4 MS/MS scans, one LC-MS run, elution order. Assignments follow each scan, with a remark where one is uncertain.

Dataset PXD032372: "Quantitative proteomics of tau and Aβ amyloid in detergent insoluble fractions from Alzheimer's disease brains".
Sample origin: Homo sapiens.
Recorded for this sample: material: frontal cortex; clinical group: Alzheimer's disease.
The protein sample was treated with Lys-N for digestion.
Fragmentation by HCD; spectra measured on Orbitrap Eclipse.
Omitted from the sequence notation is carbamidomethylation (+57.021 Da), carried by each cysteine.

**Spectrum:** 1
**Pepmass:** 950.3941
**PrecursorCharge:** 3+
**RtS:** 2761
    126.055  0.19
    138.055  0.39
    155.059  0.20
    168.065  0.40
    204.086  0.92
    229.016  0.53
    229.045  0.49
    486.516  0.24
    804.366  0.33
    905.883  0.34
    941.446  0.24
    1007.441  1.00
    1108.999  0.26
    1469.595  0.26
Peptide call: no confident match

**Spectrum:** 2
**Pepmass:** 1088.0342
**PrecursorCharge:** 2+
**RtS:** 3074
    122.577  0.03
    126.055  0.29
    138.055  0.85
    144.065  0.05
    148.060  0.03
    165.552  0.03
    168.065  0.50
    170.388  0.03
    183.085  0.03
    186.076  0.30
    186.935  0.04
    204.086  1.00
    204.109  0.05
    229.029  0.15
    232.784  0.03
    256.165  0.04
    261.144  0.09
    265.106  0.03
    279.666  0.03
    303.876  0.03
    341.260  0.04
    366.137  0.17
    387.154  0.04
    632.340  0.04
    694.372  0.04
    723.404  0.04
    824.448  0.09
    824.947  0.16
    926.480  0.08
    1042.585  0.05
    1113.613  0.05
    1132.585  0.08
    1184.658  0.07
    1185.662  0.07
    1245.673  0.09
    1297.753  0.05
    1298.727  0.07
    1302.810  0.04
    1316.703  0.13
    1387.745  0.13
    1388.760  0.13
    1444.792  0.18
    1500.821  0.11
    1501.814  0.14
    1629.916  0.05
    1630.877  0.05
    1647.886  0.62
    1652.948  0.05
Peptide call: KN[Glycan:HexNAc2Hex2]STKQEILAALE - fairly high
Mods: an N-glycan of composition HexNAc2Hex2 on N2
Source protein: Prosaposin (PSAP, P07602)
Organism: Homo sapiens
Assignments: 138.06 HexNAc fragment; 144.07 HexNAc fragment; 148.06 y1; 168.07 HexNAc-2H2O; 186.08 HexNAc-H2O; 204.09 HexNAc; 256.17 LAA internal; 261.14 y2; 366.14 HexHexNAc; 824.45 Y1 2+; 824.95 Y1 2+ iso1; 1042.59 b9; 1113.61 b10; 1184.66 b11; 1185.66 b11 iso1; 1297.75 b12; 1316.70 y12; 1444.79 Y0; 1647.89 Y1

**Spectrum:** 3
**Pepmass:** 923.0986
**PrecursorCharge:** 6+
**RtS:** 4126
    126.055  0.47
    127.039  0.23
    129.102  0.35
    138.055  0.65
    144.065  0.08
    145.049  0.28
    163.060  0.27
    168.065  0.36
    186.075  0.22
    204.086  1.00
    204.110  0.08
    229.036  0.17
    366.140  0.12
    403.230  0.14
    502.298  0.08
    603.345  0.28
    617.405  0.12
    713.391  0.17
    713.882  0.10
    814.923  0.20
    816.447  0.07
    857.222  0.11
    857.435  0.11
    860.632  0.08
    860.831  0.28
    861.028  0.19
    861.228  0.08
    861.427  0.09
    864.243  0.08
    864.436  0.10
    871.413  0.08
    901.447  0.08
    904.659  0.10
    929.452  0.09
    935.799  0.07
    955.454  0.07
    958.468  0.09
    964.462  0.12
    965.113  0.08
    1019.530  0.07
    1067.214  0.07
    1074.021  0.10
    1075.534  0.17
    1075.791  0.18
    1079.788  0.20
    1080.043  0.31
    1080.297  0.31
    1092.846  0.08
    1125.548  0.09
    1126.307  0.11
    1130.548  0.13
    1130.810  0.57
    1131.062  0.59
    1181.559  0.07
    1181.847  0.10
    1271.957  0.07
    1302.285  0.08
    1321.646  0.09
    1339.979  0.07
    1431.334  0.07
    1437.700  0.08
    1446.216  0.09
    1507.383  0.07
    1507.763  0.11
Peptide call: none found

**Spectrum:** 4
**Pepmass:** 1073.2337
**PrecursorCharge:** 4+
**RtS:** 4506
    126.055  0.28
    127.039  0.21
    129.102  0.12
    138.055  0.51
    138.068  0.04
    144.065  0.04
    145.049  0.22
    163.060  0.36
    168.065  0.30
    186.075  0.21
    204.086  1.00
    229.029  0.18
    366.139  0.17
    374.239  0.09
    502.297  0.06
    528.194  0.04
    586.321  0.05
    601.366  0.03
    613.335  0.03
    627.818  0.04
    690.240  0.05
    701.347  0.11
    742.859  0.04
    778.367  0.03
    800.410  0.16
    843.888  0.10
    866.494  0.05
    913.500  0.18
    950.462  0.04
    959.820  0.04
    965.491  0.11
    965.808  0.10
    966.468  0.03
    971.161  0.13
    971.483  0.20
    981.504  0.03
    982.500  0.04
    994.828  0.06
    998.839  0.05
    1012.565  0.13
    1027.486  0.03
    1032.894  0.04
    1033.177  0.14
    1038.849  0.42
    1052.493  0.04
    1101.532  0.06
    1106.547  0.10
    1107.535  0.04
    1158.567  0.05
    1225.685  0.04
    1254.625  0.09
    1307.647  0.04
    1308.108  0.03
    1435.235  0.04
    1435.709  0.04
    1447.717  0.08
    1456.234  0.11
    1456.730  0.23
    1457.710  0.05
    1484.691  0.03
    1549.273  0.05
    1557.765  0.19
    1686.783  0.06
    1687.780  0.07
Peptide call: KTENLDVIVN[Glycan:HexNAc2Hex6]VSDTESWDQHVQKLN - fairly high
Mods: an N-glycan of composition HexNAc2Hex6 on N10
Source protein: Sodium/potassium-transporting ATPase subunit beta-2 (ATP1B2, P14415)
Organism: Homo sapiens
Assignments: 138.06 HexNAc fragment; 144.07 HexNAc fragment; 168.07 HexNAc-2H2O; 186.08 HexNAc-H2O; 204.09 HexNAc; 366.14 HexHexNAc; 374.24 y3; 502.30 y4; 528.19 Hex2HexNAc; 586.32 b5; 601.37 y5; 613.34 b11 2+; 627.82 y10 2+; 701.35 b6; 742.86 y12 2+; 800.41 b7; 843.89 y14 2+; 866.49 y7; 913.50 b8; 950.46 y16 2+; 971.16 Y0 3+; 981.50 y8; 982.50 y8 iso1; 1012.57 b9; 1038.85 Y1 3+; 1106.55 Y2 3+; 1225.69 b11; 1254.63 y10; 1456.23 Y0 2+; 1456.73 Y0 2+ iso1; 1484.69 y12; 1557.77 Y1 2+; 1686.78 y14; 1687.78 y14 iso1